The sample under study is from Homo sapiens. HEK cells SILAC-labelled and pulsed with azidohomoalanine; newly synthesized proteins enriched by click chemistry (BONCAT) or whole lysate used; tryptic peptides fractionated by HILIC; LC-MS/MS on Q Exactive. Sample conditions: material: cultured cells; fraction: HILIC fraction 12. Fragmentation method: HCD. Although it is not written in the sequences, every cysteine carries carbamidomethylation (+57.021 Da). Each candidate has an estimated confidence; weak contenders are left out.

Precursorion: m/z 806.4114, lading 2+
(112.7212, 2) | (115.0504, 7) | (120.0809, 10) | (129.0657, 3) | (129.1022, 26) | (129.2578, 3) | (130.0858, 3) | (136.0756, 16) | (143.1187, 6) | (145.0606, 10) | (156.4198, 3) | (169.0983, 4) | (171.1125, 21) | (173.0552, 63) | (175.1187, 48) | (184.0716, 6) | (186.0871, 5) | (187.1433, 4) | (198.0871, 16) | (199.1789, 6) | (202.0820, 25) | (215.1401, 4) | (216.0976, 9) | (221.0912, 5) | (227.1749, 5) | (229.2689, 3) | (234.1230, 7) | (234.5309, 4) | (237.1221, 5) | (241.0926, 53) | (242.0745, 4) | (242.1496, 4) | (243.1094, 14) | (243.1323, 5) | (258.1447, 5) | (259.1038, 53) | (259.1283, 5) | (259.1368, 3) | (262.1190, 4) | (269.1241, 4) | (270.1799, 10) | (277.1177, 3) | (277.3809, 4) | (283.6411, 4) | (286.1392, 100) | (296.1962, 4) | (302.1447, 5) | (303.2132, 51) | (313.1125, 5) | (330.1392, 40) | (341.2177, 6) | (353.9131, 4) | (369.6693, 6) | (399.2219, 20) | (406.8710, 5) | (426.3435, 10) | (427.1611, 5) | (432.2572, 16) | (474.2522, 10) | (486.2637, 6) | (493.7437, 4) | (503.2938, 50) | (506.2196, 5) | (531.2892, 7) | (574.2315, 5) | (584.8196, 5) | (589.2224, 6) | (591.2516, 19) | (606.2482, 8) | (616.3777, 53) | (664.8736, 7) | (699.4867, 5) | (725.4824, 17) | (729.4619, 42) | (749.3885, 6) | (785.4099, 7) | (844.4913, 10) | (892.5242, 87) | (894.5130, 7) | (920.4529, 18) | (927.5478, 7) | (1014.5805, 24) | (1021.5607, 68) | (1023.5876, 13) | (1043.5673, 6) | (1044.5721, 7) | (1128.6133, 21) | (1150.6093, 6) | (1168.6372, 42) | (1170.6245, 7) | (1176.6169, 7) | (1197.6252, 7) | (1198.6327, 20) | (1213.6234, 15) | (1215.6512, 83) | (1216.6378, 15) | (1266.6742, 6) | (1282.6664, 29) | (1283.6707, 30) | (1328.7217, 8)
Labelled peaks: y1 (175.1187), y2 (303.2132), y3 (432.2572), y4 (503.2938), y5 (616.3777), y6 (729.4619), y7 (892.5242), y8 (1021.5607), y9 (1168.6372), y9++ (584.8196), y10 (1282.6664), y13++ (749.3885), b1 (115.0504), b2 (202.0820), b3 (259.1038), b4 (330.1392), b6 (591.2516), y4-NH3 (486.2637), b2-H2O (184.0716), b3-H2O (241.0926), b5-NH3 (427.1611), a4 (302.1447), GA internal (129.0657), SG internal (145.0606), AN internal (186.0871), SGA-H2O internal (198.0871), II-CO internal (199.1789), SGA internal (216.0976), II internal (227.1749), NF-CO internal (234.1230), GAN internal (243.1094), EK internal (258.1447), NF internal (262.1190), FE internal (277.1177), imm F (120.0809), imm Y (136.0756), y10 isotope (1283.6707)
Likeliest peptide: [+43.0058]-ASGANFEYIIAEKR, high, 99%
Precursor error: +1.8 ppm
Share of listed intensity explained: 54%
Organism: Homo sapiens